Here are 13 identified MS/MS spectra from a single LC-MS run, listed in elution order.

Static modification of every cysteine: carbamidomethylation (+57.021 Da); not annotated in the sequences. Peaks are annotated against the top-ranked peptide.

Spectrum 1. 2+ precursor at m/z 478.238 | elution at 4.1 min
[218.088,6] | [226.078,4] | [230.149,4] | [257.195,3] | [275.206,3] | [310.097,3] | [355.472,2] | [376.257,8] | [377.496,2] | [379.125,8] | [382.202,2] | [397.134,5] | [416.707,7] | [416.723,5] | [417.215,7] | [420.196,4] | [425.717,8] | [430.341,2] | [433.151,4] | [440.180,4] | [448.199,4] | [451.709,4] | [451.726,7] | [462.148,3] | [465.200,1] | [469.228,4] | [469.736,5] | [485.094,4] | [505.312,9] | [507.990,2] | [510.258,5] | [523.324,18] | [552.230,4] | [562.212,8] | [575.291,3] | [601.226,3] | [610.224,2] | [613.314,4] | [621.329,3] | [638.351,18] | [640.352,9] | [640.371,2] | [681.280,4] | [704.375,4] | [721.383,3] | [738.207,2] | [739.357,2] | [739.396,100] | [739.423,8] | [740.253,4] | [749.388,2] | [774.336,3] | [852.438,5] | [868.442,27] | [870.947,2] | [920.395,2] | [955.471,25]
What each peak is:
| m/z | ion |
|---|---|
| 230.149 | int(TK) |
| 257.195 | y2-H2O+ |
| 275.206 | y2+ |
| 376.257 | y3+ |
| 425.717 | y7-H2O++ |
| 433.151 | b4+ |
| 465.200 | int(TDFT) |
| 469.228 | precursor-H2O++ |
| 469.736 | precursor-NH3++ |
| 505.312 | y4-H2O+ |
| 523.324 | y4+ |
| 562.212 | b5-H2O+ |
| 621.329 | y5-NH3+ |
| 638.351 | y5+ |
| 681.280 | b6+ |
| 721.383 | y6-H2O+ |
| 739.396 | y6+ |
| 868.442 | y7+ |
| 955.471 | precursor+ |
Best match: SETDFTKK
How sure: 99%
Runners-up: n/a
Modifications: none
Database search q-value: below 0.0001

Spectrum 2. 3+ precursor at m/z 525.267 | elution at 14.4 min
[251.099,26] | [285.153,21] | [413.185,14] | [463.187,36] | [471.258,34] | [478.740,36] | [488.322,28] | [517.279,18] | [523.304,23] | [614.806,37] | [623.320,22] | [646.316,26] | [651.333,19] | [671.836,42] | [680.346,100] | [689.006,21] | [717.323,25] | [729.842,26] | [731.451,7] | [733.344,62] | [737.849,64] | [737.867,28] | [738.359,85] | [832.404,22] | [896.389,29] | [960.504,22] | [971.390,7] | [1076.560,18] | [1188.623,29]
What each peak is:
| m/z | ion |
|---|---|
| 517.279 | y4+ |
| 614.806 | y11-NH3++ |
| 623.320 | y11++ |
| 646.316 | y5+ |
| 671.836 | y12-NH3++ |
| 680.346 | y12++ |
| 733.344 | y6+ |
| 737.867 | y13++ |
| 832.404 | y7+ |
| 960.504 | y8+ |
| 1188.623 | y10+ |
Best match: VDNGLDKVSENQQK
How sure: 99%
Runners-up: n/a
Modifications: none
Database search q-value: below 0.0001
Protein's organism: Flavobacterium johnsoniae

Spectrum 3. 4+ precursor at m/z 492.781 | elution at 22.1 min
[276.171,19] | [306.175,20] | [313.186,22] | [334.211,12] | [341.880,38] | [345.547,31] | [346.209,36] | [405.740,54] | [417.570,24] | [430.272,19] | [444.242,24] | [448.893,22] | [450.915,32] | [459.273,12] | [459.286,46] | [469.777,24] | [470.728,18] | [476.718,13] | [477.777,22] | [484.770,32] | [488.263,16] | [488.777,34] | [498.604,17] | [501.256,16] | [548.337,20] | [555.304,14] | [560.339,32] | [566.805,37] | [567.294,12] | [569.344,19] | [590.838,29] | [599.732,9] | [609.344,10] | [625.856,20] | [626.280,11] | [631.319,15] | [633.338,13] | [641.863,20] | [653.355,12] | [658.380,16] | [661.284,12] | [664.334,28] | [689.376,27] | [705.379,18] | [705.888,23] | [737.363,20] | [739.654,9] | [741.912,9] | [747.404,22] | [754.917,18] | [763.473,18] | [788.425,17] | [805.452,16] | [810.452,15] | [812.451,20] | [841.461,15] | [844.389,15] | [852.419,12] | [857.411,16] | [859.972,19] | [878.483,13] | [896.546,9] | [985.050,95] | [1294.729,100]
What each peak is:
| m/z | ion |
|---|---|
| 313.186 | int(IAGA) |
| 346.209 | y4+ |
| 405.740 | b7++ |
| 459.286 | y5+ |
| 469.777 | b8++ |
| 560.339 | y6+ |
| 590.838 | b10++ |
| 788.425 | y8+ |
| 810.452 | b7+ |
| 1294.729 | b11+ |
Best match: TREGRPIKIENNTIAGAK
How sure: 90%
Runners-up: n/a
Modifications: none
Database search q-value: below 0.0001
Protein's organism: Flavobacterium johnsoniae

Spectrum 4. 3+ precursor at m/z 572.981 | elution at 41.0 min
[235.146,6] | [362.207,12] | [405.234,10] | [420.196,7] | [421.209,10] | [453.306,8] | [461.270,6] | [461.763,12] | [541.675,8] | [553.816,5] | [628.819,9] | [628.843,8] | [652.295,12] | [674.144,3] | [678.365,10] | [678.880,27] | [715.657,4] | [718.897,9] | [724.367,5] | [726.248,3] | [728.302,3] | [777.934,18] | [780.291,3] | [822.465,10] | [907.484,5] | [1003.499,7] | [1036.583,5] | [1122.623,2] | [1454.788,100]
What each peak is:
| m/z | ion |
|---|---|
| 235.146 | a2+ |
| 362.207 | b3+ |
| 461.270 | b4+ |
| 678.365 | y13++ |
| 718.897 | y14-H2O++ |
| 1003.499 | y10+ |
| 1454.788 | y14+ |
Best match: YVVVPRPNSATISADK
How sure: 90%
Runners-up: n/a
Modifications: none
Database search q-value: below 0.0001

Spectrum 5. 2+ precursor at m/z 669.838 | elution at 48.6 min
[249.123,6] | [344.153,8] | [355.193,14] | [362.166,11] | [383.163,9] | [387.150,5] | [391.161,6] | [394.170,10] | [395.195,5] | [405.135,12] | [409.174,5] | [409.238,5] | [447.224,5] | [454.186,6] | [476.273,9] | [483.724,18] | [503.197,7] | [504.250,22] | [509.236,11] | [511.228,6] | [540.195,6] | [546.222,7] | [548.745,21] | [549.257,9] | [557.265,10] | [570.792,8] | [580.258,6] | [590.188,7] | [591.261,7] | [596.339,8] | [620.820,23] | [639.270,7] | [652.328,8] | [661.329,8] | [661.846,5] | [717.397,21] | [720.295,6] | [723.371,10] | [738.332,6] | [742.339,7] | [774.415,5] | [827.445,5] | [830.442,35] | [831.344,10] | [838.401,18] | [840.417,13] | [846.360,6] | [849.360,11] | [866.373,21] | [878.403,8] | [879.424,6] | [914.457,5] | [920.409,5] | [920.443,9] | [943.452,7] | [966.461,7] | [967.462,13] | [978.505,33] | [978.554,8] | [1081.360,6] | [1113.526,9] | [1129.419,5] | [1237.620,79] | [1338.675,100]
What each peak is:
| m/z | ion |
|---|---|
| 362.166 | b3+ |
| 509.236 | b4+ |
| 570.792 | y9++ |
| 661.329 | precursor-NH3++ |
| 720.295 | b6-NH3+ |
| 830.442 | y7+ |
| 866.373 | b7+ |
| 1237.620 | y10+ |
| 1338.675 | precursor+ |
Best match: TPYFNNELVNK
How sure: 99%
Runners-up: n/a
Modifications: none
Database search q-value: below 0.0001
Protein's organism: Flavobacterium johnsoniae

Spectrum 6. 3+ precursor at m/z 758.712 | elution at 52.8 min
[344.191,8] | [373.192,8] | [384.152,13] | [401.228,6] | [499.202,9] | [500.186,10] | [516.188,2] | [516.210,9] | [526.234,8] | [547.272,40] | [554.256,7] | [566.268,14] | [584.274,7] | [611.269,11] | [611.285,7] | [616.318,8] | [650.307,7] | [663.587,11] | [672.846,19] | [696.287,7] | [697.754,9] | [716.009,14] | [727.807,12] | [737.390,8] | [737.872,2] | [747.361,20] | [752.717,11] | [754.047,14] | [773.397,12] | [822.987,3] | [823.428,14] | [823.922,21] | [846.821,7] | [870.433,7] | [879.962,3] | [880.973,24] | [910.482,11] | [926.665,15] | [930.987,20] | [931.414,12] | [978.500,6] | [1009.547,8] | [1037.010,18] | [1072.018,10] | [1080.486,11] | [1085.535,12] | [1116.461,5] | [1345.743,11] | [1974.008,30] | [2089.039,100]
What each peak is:
| m/z | ion |
|---|---|
| 516.210 | b5+ |
| 547.272 | y5+ |
| 611.285 | b6-H2O+ |
| 616.318 | y12++ |
| 737.390 | y14++ |
| 752.717 | precursor-H2O+++ |
| 823.428 | y16++ |
| 879.962 | y17++ |
| 978.500 | y19-H2O++ |
| 1072.018 | y21-NH3++ |
| 1974.008 | y19+ |
| 2089.039 | y20+ |
Best match: NADNTLTAEISGNLQGKPSSEK
How sure: 90%
Runners-up: n/a
Modifications: none
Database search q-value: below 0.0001
Protein's organism: Flavobacterium johnsoniae

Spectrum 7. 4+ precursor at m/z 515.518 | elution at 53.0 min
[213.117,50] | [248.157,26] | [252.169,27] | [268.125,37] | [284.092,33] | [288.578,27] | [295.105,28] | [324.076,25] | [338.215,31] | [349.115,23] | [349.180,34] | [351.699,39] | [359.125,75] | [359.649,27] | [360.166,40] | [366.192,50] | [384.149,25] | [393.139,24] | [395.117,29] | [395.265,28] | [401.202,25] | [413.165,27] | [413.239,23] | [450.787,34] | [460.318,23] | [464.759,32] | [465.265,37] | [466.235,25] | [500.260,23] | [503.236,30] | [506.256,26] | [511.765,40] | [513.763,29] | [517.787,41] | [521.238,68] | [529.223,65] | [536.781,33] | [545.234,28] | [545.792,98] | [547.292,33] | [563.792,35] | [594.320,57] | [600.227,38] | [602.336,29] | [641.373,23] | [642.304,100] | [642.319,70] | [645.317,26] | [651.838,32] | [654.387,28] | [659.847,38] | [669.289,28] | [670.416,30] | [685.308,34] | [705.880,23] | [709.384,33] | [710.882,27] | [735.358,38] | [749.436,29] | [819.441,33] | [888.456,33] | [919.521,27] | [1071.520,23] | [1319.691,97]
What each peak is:
| m/z | ion |
|---|---|
| 248.157 | y2+ |
| 359.125 | b3+ |
| 529.223 | b5+ |
| 536.781 | y10-H2O++ |
| 545.792 | y10++ |
| 602.336 | y11++ |
| 642.304 | b6+ |
| 659.847 | y12++ |
| 709.384 | y13++ |
| 919.521 | y8+ |
Best match: ENDAVLVDLGNGNHHIITK
How sure: 90%
Runners-up: n/a
Modifications: none
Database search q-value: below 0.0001

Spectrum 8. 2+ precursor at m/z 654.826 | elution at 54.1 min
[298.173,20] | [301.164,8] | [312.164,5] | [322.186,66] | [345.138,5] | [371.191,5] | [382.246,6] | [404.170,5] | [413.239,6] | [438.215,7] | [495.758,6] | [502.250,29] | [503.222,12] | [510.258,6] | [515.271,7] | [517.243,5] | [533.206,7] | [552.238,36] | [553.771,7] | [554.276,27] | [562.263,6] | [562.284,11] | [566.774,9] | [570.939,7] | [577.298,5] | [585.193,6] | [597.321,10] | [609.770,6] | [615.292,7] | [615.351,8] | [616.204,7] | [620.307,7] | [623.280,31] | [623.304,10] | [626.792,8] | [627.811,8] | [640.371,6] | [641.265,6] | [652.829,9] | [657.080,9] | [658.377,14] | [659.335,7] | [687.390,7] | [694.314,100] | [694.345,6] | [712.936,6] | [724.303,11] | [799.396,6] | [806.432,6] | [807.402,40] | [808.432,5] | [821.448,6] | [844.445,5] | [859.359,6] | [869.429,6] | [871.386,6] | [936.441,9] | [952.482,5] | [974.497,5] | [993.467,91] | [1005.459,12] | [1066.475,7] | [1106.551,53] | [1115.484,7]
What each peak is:
| m/z | ion |
|---|---|
| 502.250 | b4+ |
| 597.321 | b5-H2O+ |
| 623.280 | y6+ |
| 694.314 | y7+ |
| 807.402 | y8+ |
| 844.445 | b8+ |
Best match: RMVDLASANGM[+15.9949]K
How sure: 90%
Runners-up: n/a
Modifications: oxidation on M11
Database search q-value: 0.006
Protein's organism: Flavobacterium johnsoniae

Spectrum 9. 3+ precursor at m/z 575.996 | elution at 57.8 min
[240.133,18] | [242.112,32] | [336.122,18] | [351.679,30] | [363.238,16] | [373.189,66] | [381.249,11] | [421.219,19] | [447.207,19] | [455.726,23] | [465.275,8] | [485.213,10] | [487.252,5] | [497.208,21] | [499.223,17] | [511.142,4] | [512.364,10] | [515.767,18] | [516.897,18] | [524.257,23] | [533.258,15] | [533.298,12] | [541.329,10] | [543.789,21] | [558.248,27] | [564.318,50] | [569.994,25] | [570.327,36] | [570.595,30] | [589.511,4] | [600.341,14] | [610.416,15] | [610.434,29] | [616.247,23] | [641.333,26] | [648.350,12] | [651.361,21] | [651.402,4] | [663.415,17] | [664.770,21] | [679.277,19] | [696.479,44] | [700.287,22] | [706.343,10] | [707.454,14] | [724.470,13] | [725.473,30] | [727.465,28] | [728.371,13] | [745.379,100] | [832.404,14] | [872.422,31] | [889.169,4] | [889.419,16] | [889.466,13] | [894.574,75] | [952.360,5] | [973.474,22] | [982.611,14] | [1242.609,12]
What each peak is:
| m/z | ion |
|---|---|
| 242.112 | int(GSP) |
| 373.189 | y7++ |
| 381.249 | b4-NH3+ |
| 533.298 | y5+ |
| 569.994 | precursor-H2O+++ |
| 570.327 | precursor-NH3+++ |
| 610.434 | b6+ |
| 696.479 | a7+ |
| 707.454 | b7-NH3+ |
| 724.470 | b7+ |
| 745.379 | y7+ |
| 832.404 | y8+ |
| 889.419 | y9+ |
| 894.574 | b9+ |
Best match: KGVLLVNLGSPDSPTTK
How sure: 90%
Runners-up: n/a
Modifications: none
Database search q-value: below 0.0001
Protein's organism: Flavobacterium johnsoniae

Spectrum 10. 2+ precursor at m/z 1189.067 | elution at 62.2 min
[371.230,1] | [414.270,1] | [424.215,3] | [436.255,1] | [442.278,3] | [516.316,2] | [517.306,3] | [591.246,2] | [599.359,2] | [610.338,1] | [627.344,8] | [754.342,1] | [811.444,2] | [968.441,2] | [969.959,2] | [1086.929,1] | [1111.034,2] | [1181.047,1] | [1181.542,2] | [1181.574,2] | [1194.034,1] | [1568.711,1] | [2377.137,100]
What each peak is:
| m/z | ion |
|---|---|
| 371.230 | b4+ |
| 424.215 | y3+ |
| 627.344 | b7+ |
| 754.342 | y6+ |
| 811.444 | b9+ |
| 968.441 | y17++ |
| 2377.137 | precursor+ |
Best match: ASVIAGQPSSYQSFVTDTNNYK
How sure: 90%
Runners-up: n/a
Modifications: none
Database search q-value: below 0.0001
Protein's organism: Flavobacterium johnsoniae

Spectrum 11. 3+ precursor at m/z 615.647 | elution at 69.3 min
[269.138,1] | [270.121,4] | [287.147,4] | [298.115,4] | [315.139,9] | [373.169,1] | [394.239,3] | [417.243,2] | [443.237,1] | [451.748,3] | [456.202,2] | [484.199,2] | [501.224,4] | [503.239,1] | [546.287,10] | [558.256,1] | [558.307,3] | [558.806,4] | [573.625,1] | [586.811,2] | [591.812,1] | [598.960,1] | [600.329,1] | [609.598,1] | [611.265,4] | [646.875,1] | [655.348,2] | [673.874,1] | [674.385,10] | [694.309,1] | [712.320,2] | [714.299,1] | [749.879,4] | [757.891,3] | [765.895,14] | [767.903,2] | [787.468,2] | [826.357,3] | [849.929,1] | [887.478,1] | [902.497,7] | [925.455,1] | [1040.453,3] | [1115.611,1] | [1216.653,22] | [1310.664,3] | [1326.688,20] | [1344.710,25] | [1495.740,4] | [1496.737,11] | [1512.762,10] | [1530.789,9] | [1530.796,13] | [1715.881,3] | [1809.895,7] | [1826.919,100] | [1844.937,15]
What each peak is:
| m/z | ion |
|---|---|
| 287.147 | a2+ |
| 298.115 | b2-NH3+ |
| 315.139 | b2+ |
| 373.169 | int(WW) |
| 394.239 | y6++ |
| 417.243 | y3+ |
| 443.237 | y7-NH3++ |
| 451.748 | y7++ |
| 484.199 | b3-NH3+ |
| 501.224 | b3+ |
| 546.287 | y4+ |
| 558.307 | y9++ |
| 558.806 | y9++ iso1 |
| 600.329 | y10-NH3++ |
| 611.265 | b4-H2O+ |
| 674.385 | y5+ |
| 712.320 | b5-H2O+ |
| 765.895 | y12++ |
| 787.468 | y6+ |
| 826.357 | b6-H2O+ |
| 849.929 | y13-H2O++ |
| 902.497 | y7+ |
| 1040.453 | b8-H2O+ |
| 1115.611 | y9+ |
| 1216.653 | y10+ |
| 1326.688 | y11-H2O+ |
| 1344.710 | y11+ |
| 1512.762 | y12-H2O+ |
| 1530.789 | y12+ |
| 1844.937 | precursor+ |
Best match: QWWQTNVDIKELER
How sure: 99%
Runners-up: n/a
Modifications: none
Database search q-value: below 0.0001
Protein's organism: Flavobacterium johnsoniae

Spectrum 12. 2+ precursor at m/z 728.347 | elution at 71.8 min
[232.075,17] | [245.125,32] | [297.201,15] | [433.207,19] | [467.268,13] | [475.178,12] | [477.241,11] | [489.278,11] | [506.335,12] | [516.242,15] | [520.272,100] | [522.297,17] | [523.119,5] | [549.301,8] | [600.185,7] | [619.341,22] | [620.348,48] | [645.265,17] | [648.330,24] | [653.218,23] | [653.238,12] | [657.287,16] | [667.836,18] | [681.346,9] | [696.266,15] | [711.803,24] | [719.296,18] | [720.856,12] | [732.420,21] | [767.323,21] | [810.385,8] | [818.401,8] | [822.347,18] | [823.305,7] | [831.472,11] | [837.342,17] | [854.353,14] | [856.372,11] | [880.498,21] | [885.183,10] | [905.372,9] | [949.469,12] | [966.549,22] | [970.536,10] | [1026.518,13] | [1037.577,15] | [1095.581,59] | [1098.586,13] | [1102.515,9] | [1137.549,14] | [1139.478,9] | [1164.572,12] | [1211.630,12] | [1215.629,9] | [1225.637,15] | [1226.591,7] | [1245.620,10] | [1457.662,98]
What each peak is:
| m/z | ion |
|---|---|
| 232.075 | b2+ |
| 520.272 | y4+ |
| 619.341 | y5+ |
| 732.420 | y6+ |
| 837.342 | b7+ |
| 966.549 | y8+ |
| 1095.581 | y9+ |
Best match: ACEESFLVPFEK
How sure: 99%
Runners-up: n/a
Modifications: only the fixed ones
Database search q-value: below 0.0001
Protein's organism: Flavobacterium johnsoniae

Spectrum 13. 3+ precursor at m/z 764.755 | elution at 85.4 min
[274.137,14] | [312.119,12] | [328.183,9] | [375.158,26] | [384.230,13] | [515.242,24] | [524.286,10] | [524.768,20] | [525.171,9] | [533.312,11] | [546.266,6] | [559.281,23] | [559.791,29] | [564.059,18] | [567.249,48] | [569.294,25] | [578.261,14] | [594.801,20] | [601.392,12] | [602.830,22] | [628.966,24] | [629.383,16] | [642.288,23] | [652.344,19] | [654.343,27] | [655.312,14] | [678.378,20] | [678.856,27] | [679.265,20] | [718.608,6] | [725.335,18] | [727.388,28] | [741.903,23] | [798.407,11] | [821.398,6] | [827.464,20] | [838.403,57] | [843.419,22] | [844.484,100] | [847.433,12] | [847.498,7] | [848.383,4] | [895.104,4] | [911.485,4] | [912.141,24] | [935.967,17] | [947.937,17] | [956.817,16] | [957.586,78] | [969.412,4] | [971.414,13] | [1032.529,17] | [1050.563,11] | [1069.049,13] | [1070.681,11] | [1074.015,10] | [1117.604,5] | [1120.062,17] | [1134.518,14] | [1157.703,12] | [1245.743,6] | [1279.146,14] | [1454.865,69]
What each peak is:
| m/z | ion |
|---|---|
| 274.137 | a3+ |
| 524.768 | b10++ |
| 559.281 | b11-H2O++ |
| 567.249 | b5+ |
| 601.392 | y5+ |
| 827.464 | y7-NH3+ |
| 838.403 | b8+ |
| 844.484 | y7+ |
| 957.586 | y8+ |
| 1070.681 | y9+ |
| 1157.703 | y10+ |
| 1454.865 | y13+ |
Best match: ETAHQIGTPLSSLIGWVEILK
How sure: 90%
Runners-up: n/a
Modifications: none
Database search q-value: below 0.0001

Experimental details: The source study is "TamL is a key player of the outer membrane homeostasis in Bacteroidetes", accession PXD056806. The sample was prepared from Flavobacterium johnsoniae. Conditions of this sample: medium: CYE medium. Proteolysis: trypsin. Analysis was carried out on timsTOF Pro.